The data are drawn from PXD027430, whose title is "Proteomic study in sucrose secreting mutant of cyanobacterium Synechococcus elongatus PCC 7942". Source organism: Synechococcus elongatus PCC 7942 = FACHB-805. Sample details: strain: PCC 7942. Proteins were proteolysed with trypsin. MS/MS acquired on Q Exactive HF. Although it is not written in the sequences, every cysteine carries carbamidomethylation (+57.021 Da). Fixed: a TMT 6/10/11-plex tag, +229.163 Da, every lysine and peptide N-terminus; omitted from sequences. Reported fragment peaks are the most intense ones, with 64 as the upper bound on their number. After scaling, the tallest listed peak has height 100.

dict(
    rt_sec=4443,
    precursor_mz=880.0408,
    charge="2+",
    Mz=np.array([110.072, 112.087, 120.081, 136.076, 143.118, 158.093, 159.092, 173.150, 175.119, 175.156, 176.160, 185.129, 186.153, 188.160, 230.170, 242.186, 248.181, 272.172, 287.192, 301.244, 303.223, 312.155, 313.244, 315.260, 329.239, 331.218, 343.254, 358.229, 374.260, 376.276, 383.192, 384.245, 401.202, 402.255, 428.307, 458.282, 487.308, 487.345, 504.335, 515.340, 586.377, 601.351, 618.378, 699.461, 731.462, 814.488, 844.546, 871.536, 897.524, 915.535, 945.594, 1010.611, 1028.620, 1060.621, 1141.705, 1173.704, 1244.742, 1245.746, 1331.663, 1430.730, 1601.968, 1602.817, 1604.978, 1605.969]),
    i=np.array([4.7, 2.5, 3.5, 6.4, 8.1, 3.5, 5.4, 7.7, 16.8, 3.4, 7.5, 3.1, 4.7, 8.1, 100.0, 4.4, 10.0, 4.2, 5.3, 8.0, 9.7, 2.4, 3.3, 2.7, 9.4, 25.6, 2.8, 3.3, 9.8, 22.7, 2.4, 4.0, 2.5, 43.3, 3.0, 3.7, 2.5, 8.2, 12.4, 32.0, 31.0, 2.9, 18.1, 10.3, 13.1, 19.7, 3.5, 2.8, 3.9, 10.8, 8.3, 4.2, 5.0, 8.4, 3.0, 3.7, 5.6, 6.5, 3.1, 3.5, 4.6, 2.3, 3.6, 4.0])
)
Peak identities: 376.28 (y1 +K) | 504.34 (y2 +Q) | 618.38 (y3 +N) | 731.46 (y4 +L) | 844.55 (y5 +I) | 945.59 (y6 +T) | 1060.62 (y7 +D) | 1173.70 (y8 +I) | 1244.74 (y9 +A) | 331.22 (b1 +T) | 402.26 (b2 +A) | 515.34 (b3 +I) | 586.38 (b4 +A) | 699.46 (b5 +I) | 814.49 (b6 +D) | 915.54 (b7 +T) | 1028.62 (b8 +I) | 1141.71 (b9 +L) | 487.31 (y2-NH3) | 601.35 (y3-NH3) | 384.25 (b2-H2O) | 897.52 (b7-H2O) | 1010.61 (b8-H2O) | 303.22 (a1) | 374.26 (a2) | 487.35 (a3) | 871.54 (parent-NH3++) | 185.13 (int(AI)) | 401.20 (int(AIDT)) | 230.17 (whole tag) | 1245.75 (y9 isotope)
Suggested sequence: TAIAIDTILNQK - firm, 99%
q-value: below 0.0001
Observed mass: 1758.067 Da